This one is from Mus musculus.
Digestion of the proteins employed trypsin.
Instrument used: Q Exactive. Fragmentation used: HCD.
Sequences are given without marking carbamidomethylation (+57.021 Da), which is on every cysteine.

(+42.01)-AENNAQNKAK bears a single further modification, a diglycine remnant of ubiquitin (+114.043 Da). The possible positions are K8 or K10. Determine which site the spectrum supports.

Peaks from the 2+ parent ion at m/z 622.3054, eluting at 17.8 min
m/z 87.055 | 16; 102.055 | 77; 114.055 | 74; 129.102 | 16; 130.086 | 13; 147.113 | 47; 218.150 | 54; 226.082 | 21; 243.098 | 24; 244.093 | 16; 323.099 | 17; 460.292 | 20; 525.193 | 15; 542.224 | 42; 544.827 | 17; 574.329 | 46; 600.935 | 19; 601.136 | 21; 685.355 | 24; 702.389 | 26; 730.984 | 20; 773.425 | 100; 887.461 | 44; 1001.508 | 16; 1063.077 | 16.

It is K8, and not K10, that fits y_1 at 147.113 and y_2 at 218.150. Modified at K8: (+42.01)-AENNAQNK(+114.04)AK.

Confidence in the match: almost certain
Fragment assignments: 87.055 immonium N, 102.055 immonium E, 114.055 b_1, 129.102 y_1-H2O, 130.086 y_1-NH3, 147.113 y_1, 218.150 y_2, 226.082 internal EN-H2O, 243.098 b_2, 244.093 internal EN, 460.292 y_3, 525.193 b_5-NH3, 542.224 b_5, 574.329 y_4, 685.355 y_5-NH3, 702.389 y_5, 773.425 y_6, 887.461 y_7, 1001.508 y_8